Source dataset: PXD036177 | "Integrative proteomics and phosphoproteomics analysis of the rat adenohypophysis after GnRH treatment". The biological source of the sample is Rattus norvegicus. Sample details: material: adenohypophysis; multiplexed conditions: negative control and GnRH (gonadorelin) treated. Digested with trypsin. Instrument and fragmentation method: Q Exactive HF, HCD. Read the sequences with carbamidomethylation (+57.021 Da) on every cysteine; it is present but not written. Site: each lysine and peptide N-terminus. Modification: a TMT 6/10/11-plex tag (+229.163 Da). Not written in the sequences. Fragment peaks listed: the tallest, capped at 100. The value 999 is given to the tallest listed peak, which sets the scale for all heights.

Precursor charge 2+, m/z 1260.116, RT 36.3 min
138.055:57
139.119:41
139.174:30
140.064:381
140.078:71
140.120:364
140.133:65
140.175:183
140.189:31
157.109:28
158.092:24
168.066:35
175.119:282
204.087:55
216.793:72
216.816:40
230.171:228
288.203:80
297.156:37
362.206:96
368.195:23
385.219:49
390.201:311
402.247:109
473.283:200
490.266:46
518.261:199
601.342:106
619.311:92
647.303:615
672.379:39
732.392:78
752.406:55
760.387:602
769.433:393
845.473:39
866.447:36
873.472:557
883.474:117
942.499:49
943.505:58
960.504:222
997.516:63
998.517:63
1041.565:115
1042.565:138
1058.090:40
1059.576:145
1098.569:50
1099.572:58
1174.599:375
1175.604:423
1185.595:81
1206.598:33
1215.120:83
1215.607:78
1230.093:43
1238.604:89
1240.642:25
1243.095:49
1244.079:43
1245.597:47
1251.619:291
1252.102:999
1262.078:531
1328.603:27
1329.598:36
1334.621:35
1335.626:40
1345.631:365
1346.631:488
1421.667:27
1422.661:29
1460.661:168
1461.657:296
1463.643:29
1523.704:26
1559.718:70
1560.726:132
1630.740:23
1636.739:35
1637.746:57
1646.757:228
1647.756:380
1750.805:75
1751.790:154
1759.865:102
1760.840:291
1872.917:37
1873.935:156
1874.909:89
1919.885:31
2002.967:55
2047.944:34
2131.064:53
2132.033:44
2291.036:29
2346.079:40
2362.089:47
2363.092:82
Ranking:
1) CQEILSVDCSTNNPAQANLR 0.99
Modified residues: only the fixed ones; Monoisotopic mass: 2518.2107 Da; Intensity explained: 63%; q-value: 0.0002; Measured neutral mass: 2518.217 Da
Ion assignments: b3 = 647.303, b4 = 760.387, b5 = 873.472, y12 13C = 1346.631, b8 13C = 1175.604, y7 = 769.433, y15 13C = 1647.756, b8 = 1174.599, y12 = 1345.631, b1 = 390.201, y13 13C = 1461.657, y1 = 175.119, intact tag = 230.171, y15 = 1646.757, b6 = 960.504, y4 = 473.283, b2 = 518.261, y13 = 1460.661, b7 = 1059.576, b7-H2O 13C = 1042.565, y8 = 883.474, b7-H2O = 1041.565, y3 = 402.247, y5 = 601.342, a1 = 362.206, a3 = 619.311, y11 = 1185.595, y2 = 288.203, a4 = 732.392, b13 = 1750.805, y14 = 1559.718, y9 13C = 998.517, y9 = 997.516, b6-H2O 13C = 943.505, y10 13C = 1099.572, b12 13C = 1637.746, y7-NH3 = 752.406, y10 = 1098.569, y3-NH3 = 385.219, b6-H2O = 942.499, a2 = 490.266, b9 13C = 1335.626, y6 = 672.379, a5 = 845.473, int. PAQ = 297.156, y17 = 1872.917, y8-NH3 = 866.447, y12-NH3 13C = 1329.598, b12 = 1636.739, b9 = 1334.621, b10 13C = 1422.661, y1-H2O = 157.109, y12-NH3 = 1328.603, b10 = 1421.667, y1-NH3 = 158.092, int. PAQA = 368.195